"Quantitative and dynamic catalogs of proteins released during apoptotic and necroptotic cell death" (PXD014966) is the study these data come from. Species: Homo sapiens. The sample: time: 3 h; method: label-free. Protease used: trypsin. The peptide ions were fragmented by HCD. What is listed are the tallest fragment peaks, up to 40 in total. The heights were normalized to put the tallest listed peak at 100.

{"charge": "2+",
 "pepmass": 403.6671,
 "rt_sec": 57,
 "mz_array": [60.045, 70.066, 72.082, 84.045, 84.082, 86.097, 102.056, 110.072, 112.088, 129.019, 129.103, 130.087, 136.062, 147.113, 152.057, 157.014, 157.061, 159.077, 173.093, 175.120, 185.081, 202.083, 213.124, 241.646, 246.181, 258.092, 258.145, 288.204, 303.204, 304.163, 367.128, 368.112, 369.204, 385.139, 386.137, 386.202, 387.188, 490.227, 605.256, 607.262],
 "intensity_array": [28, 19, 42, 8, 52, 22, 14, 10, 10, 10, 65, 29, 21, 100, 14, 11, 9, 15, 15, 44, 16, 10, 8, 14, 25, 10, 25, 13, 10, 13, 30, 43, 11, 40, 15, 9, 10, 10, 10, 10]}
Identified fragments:
ion	m/z
y1 +R	175.120
y2 +E	304.163
y4 +GE	490.227
y5 +D	605.256
b2 +SN	202.083
a1	60.045
immonium E-H2O	84.045
immonium E	102.056
immonium R-NH3	112.088
Proposed peptide: SNDGEER, 90%
Modified residues: none | Elemental formula: C29H47N11O16 | Calculated mass: 805.3202 Da | Precursor error: -0.7 ppm | Share of listed intensity explained: 17% | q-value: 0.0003 | Protein's organism: Homo sapiens | Measured neutral mass: 805.320 Da